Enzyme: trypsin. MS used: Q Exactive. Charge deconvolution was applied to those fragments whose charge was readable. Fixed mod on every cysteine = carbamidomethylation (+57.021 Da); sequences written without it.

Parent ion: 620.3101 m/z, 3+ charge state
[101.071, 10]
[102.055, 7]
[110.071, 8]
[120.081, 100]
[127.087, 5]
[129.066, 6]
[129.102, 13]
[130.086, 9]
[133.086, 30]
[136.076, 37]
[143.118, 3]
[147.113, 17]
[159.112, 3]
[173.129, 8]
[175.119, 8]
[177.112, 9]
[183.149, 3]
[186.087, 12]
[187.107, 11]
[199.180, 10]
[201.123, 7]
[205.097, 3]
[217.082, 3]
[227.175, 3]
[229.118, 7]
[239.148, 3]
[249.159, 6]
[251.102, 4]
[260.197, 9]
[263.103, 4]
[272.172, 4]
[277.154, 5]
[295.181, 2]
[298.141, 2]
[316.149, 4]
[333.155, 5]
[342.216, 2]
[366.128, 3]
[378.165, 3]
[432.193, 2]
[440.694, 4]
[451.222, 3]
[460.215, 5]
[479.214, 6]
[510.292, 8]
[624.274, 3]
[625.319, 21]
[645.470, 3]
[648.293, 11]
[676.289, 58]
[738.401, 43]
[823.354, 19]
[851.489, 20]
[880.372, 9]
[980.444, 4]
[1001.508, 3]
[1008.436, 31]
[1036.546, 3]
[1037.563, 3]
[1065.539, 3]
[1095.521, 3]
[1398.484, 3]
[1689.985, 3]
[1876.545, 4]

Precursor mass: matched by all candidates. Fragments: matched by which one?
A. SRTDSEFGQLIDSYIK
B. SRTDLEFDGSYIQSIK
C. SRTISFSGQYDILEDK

A. Matched ions (b and y): 12 for A, 3 for B and 1 for C.

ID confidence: 99%
What each peak is: 147.113 -> y1, 260.197 -> y2, 510.292 -> y4, 625.319 -> y5, 738.401 -> y6, 851.489 -> y7, 460.215 -> b4, 676.289 -> b6, 823.354 -> b7, 880.372 -> b8, 440.694 -> b8++, 1008.436 -> b9, 129.102 -> y1-H2O, 130.086 -> y1-NH3, 648.293 -> a6, 980.444 -> a9, 186.087 -> int GQ, 199.180 -> int LI-CO, 201.123 -> int ID-CO, 205.097 -> int FG, 217.082 -> int TD, 227.175 -> int LI, 229.118 -> int ID, 249.159 -> int YI-CO, 251.102 -> int SY, 277.154 -> int YI, 298.141 -> int IDS-H2O, 316.149 -> int IDS, 333.155 -> int FGQ, 366.128 -> int DSY, 479.214 -> int IDSY, 101.071 -> Q immonium, 102.055 -> E immonium, 120.081 -> F immonium, 136.076 -> Y immonium